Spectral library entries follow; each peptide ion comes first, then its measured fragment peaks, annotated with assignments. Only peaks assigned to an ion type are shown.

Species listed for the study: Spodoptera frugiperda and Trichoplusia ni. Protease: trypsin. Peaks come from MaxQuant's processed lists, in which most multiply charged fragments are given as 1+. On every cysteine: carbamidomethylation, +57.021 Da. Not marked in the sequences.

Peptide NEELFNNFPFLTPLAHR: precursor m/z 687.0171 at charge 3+
120.081 <100%> "F immonium"
1051.604 <62%> "y9"
593.351 <34%> "y5"
244.093 <20%> "b2"
175.119 <19%> "y1"
373.136 <19%> "b3"
694.398 <16%> "y6"
807.481 <16%> "y7"
262.119 <11%> "internal FN"
216.098 <11%> "a2"
954.552 <10%> "y8"
245.128 <9%> "internal FP"
217.133 <8%> "internal FP-CO"
226.083 <8%> "b2-H2O"
229.093 <6%> "internal NN"
110.071 <6%> "H immonium"
215.139 <4%> "internal LT"
383.217 <4%> "y3"
197.129 <4%> "internal LT-H2O"
312.179 <4%> "y2"
358.211 <3%> "internal PFL"
356.109 <3%> "b3-NH3"
234.123 <2%> "internal FN-CO"
1034.580 <2%> "y9-NH3"
227.065 <2%> "b2-NH3"
Certainty: confident

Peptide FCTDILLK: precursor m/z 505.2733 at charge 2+
120.081 <100%> "F immonium"
147.113 <17%> "y1"
330.166 <15%> "internal TDI"
129.102 <14%> "y1-H2O"
260.197 <13%> "y2"
702.440 <11%> "y6"
130.086 <10%> "y1-NH3"
199.180 <9%> "internal IL-CO"
373.281 <8%> "y3"
443.249 <7%> "internal TDIL"
862.469 <7%> "y7"
377.112 <7%> "internal CTD"
490.196 <6%> "internal CTDI"
227.175 <6%> "internal IL"
486.364 <6%> "y4"
308.105 <5%> "b2"
601.392 <4%> "y5"
133.043 <3%> "C(cam) immonium"
342.201 <3%> "internal DIL"
229.118 <3%> "internal DI"
201.123 <2%> "internal DI-CO"
242.186 <2%> "y2-H2O"
524.182 <1%> "b4"
359.100 <1%> "internal CTD-H2O"
Certainty: confident

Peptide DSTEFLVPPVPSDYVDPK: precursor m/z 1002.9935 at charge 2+
1213.611 <100%> "y11"
677.277 <39%> "internal PSDYVD"
920.436 <26%> "y8"
244.166 <25%> "y2"
294.181 <22%> "internal VPP"
593.293 <21%> "internal PPVPSD"
580.226 <18%> "b5"
415.146 <17%> "b4-H2O"
300.119 <15%> "internal PSD"
120.081 <15%> "F immonium"
693.309 <13%> "b6"
433.157 <13%> "b4"
378.166 <12%> "internal TEF"
286.103 <11%> "b3-H2O"
136.076 <9%> "Y immonium"
562.209 <9%> "b5-H2O"
675.299 <8%> "b6-H2O"
129.102 <7%> "y1-H2O"
621.328 <7%> "y5"
147.113 <7%> "y1"
1195.600 <6%> "y11-H2O"
390.202 <5%> "internal EFL"
1116.559 <5%> "y10"
465.197 <5%> "internal STEF"
552.231 <5%> "a5"
360.155 <4%> "internal TEF-H2O"
318.129 <4%> "internal STE"
Certainty: confident

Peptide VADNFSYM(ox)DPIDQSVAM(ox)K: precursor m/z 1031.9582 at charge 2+
940.511 <100%> "y9-CH4SO"
1004.509 <89%> "y9"
365.185 <85%> "y3"
230.078 <53%> "internal DN"
294.149 <52%> "y2"
171.113 <48%> "b2"
301.187 <41%> "y3-CH4SO"
794.373 <39%> "y7"
120.081 <37%> "F immonium"
301.115 <36%> "internal ADN"
551.288 <36%> "y5"
147.113 <34%> "y1"
1055.537 <33%> "y10-CH4SO"
730.375 <33%> "y7-CH4SO"
1202.574 <33%> "y11-CH4SO"
129.103 <31%> "y1-H2O"
1452.671 <30%> "y13-CH4SO"
1119.536 <30%> "y10"
143.118 <29%> "a2"
487.287 <28%> "y5-CH4SO"
547.254 <28%> "b5"
326.171 <27%> "internal DPI"
454.230 <27%> "internal PIDQ"
400.185 <26%> "b4"
615.346 <25%> "y6-CH4SO"
448.181 <25%> "internal ADNF"
286.140 <25%> "b3"
262.119 <24%> "internal NF"
464.256 <24%> "y4"
234.124 <24%> "internal NF-CO"
377.145 <22%> "internal DNF"
136.076 <21%> "Y immonium"
679.346 <18%> "y6"
519.260 <18%> "a5"
426.133 <17%> "internal YM(ox)D"
230.150 <17%> "y2-CH4SO"
1266.570 <16%> "y11"
130.087 <15%> "y1-NH3"
263.070 <15%> "internal M(ox)D"
617.258 <15%> "b6-NH3"
219.080 <14%> "internal AM(ox)"
662.321 <14%> "y6-NH3"
400.258 <14%> "y4-CH4SO"
1365.643 <13%> "y12-CH4SO"
530.226 <13%> "b5-NH3"
513.165 <12%> "internal SYM(ox)D"
202.082 <12%> "internal DN-CO"
Certainty: confident